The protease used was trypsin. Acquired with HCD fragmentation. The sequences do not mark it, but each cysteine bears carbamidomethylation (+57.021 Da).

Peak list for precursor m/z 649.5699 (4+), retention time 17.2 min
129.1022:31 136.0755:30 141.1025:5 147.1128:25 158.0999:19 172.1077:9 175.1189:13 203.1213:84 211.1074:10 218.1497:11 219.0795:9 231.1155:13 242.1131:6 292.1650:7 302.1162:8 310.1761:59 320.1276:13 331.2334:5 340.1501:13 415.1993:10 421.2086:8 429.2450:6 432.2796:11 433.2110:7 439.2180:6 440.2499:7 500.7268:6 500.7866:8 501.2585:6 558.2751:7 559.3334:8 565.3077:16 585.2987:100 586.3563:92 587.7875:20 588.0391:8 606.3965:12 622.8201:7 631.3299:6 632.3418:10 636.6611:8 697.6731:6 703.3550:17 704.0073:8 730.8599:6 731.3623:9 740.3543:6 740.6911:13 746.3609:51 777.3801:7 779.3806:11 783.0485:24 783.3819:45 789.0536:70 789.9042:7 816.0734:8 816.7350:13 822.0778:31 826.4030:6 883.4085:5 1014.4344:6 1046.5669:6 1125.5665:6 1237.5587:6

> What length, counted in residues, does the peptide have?
Its length is 22 residues.

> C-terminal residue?
K, that is, lysine.

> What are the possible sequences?
MVQEAERYKSEDEANRDRVAAK
Est. probability: 0.99

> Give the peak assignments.
129.1022 y1-H2O; 136.0755 immonium Y; 147.1128 y1; 203.1213 a2; 218.1497 y2; 231.1155 b2; 500.7866 y9 2+; 565.3077 y10 2+; 622.8201 y11 2+; 636.6611 y16 3+; 703.3550 y18 3+; 730.8599 y13 2+; 731.3623 y13 2+ isotope; 789.0536 y20 3+; 822.0778 y21 3+

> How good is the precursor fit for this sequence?
With a calculated m/z of 649.5700, the error comes to -0.1 ppm.

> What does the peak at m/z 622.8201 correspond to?
mz=622.8201; ion=y11 2+; description=the last 11 residues (DEANRDRVAAK), charge 2+

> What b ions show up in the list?
b2.

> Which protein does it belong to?
Heat shock-related 70 kDa protein 2 (HSPA2, P54652), residues 521 to 542.